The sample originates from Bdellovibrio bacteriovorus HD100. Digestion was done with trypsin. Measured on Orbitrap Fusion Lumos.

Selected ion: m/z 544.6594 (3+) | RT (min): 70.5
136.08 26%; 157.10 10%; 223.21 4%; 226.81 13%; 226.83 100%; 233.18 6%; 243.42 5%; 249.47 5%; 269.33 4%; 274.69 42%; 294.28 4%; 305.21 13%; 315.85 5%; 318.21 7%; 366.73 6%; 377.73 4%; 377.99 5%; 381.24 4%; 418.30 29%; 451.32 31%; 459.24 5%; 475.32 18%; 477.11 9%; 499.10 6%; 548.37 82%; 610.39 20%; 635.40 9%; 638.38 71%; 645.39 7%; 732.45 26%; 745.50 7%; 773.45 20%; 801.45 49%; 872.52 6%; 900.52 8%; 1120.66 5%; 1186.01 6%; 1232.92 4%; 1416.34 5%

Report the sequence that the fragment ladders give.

The precursor ion (m/z 544.6594, charge 3+) has a neutral mass of 1630.956 Da.

y-ion ladder, read starting at the C-terminus, from H2O plus a proton (19.018):
y1 451.32: +432.30 = K(+304.21)
y2 548.37: +97.05 = P
y3 635.40: +87.03 = S
y4 732.45: +97.05 = P
Difference between MH+ and the last y ion: 899.51 = an unassigned stretch

With a proton (1.007) as the starting point, the b ladder from the N-terminus reads:
b1 418.30: +417.29 = L/I with the terminal +304.21
b2 475.32: +57.02 = G
b3 638.38: +163.06 = Y
b4 801.45: +163.07 = Y
b5 900.52: +99.07 = V

The peptide in the match is (tmtpro)-LGYYVPSPK(tmtpro), at 1630.958 Da by calculation. These steps cannot tell L from I.

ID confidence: almost certain
Peak labels:
  136.08 Imm-Y
  274.69 y2 2+
  305.21 whole tag
  318.21 y3 2+
  366.73 y4 2+
  418.30 b1
  451.32 y1
  475.32 b2
  548.37 y2
  610.39 a3
  635.40 y3
  638.38 b3
  732.45 y4
  773.45 a4
  801.45 b4
  872.52 a5
  900.52 b5